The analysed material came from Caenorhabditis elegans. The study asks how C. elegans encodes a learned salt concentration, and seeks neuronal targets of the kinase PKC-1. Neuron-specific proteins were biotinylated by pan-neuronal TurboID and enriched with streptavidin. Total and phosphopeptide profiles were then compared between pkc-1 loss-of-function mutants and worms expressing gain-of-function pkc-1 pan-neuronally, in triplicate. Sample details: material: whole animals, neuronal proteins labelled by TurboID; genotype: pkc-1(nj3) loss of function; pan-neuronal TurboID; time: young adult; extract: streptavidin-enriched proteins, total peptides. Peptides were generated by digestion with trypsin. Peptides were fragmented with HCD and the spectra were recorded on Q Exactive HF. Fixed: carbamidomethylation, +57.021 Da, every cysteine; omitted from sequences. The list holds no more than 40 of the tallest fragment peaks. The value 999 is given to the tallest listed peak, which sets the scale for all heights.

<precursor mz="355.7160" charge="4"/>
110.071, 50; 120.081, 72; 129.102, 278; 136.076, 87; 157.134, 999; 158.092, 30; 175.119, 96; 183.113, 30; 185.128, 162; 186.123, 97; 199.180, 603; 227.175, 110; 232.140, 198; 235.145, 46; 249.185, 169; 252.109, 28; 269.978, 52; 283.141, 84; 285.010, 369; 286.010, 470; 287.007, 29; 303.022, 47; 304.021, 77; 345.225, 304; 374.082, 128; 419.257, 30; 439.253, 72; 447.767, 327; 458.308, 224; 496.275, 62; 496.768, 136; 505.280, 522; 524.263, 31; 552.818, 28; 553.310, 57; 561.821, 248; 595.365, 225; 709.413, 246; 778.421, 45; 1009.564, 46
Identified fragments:
110.071 → imm. H
157.134 → a2
158.092 → y1-NH3
175.119 → y1
185.128 → b2
186.123 → internal GK
199.180 → internal II-CO
227.175 → internal II
232.140 → y2
252.109 → internal NH
345.225 → y3
419.257 → y7²⁺
439.253 → y8-NH3²⁺
447.767 → y8²⁺
458.308 → y4
496.275 → y9-H2O²⁺
496.768 → y9-NH3²⁺
505.280 → y9²⁺
552.818 → y10-H2O²⁺
553.310 → y10-NH3²⁺
561.821 → y10²⁺
595.365 → y5
709.413 → y6
Best hit: AIIIDGKNHLLGR (very high)
Modified residues: none
Matched intensity: 70%
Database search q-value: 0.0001
Species: Caenorhabditis elegans
Precursor neutral mass: 1418.835 Da
Stretches of unproven order: A1-I2